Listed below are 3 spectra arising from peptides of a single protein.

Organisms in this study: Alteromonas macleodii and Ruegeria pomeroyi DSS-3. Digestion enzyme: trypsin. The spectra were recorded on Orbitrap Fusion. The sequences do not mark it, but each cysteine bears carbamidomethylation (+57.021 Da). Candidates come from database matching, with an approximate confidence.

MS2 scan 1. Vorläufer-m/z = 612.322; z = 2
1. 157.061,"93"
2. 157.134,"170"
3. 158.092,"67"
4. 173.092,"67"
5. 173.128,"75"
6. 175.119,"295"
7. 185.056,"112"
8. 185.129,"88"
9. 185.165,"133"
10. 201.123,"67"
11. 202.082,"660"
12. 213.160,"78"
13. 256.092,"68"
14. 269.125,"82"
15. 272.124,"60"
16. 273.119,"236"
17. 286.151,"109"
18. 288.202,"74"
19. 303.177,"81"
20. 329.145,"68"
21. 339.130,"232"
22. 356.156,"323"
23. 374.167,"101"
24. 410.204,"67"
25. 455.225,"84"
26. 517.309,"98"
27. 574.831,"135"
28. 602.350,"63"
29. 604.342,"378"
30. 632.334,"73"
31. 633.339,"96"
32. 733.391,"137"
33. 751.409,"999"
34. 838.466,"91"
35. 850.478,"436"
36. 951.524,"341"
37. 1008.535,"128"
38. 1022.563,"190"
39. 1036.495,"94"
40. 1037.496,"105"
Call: SNATVFSTIQR
P(correct): 99%
Fragment annotation:
  175.12 y1
  303.18 y2
  517.31 y4
  604.34 y5
  751.41 y6
  850.48 y7
  951.52 y8
  1022.56 y9
  202.08 b2
  273.12 b3
  374.17 b4
  158.09 y1-NH3
  286.15 y2-NH3
  185.06 b2-NH3
  256.09 b3-NH3
  356.16 b4-H2O
  455.23 b5-H2O
  173.09 internal AT
  173.13 internal TV-CO
  201.12 internal TV

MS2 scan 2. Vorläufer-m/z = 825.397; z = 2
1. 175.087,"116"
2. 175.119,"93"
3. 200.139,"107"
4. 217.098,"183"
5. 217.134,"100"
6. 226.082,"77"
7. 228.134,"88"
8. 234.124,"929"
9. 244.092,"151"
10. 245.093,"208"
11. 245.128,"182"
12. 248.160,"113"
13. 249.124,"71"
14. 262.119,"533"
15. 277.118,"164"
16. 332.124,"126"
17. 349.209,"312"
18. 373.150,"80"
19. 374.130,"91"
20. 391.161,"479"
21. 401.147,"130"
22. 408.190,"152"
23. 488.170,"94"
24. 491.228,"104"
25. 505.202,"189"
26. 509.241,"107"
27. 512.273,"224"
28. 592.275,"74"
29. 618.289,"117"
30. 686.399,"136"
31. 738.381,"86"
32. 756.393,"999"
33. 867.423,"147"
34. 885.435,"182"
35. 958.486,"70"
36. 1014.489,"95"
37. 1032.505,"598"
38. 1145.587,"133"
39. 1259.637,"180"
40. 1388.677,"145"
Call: NFENIFEPFYTTK
P(correct): 99%
Fragment annotation:
  248.16 y2
  349.21 y3
  512.27 y4
  756.39 y6
  885.44 y7
  1032.51 y8
  1145.59 y9
  1259.64 y10
  1388.68 y11
  262.12 b2
  391.16 b3
  505.20 b4
  618.29 b5
  738.38 y6-H2O
  867.42 y7-H2O
  1014.49 y8-H2O
  245.09 b2-NH3
  373.15 b3-H2O
  374.13 b3-NH3
  234.12 a2
  200.14 internal NI-CO
  217.13 internal PF-CO
  226.08 internal EN-H2O
  228.13 internal NI
  244.09 internal EN
  245.13 internal PF
  249.12 internal FE-CO
  277.12 internal FE
  408.19 internal PFY
  509.24 internal PFYT

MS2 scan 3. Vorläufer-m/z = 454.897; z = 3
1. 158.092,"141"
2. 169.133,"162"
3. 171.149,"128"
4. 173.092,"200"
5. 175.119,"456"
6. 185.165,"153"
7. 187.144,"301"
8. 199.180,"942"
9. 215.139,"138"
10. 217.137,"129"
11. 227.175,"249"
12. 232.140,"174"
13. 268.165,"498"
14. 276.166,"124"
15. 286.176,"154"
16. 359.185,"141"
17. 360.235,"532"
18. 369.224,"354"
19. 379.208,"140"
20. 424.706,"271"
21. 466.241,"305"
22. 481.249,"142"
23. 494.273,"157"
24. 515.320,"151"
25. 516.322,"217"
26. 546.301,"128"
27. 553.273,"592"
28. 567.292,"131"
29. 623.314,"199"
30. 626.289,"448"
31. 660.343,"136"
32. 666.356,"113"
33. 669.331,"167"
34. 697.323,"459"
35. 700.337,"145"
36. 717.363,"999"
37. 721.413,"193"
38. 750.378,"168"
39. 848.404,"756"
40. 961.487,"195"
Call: NRPEEALSSFGR
P(correct): 99%
Fragment annotation:
  175.12 y1
  232.14 y2
  379.21 y3
  466.24 y4
  553.27 y5
  666.36 y6
  626.29 b5
  697.32 b6
  158.09 y1-NH3
  669.33 a6
Apparently also in the isolation window: IIATLMGNADKGR, charge 3, m/z 453.92; its peaks: b2 227.18, y3 360.24, y5 546.30, y6 660.34, y7 717.36, y8 848.40, y9 961.49

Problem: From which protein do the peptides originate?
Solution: C4-dicarboxylate transport sensor protein DctB (SPO1891, Q5LS77, Ruegeria pomeroyi).

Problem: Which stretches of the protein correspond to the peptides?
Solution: SNATVFSTIQR (150-160), NRPEEALSSFGR (398-409), NFENIFEPFYTTK (526-538).

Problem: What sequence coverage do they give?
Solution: The sequence coverage is 36 of 589 residues, equal to 6%.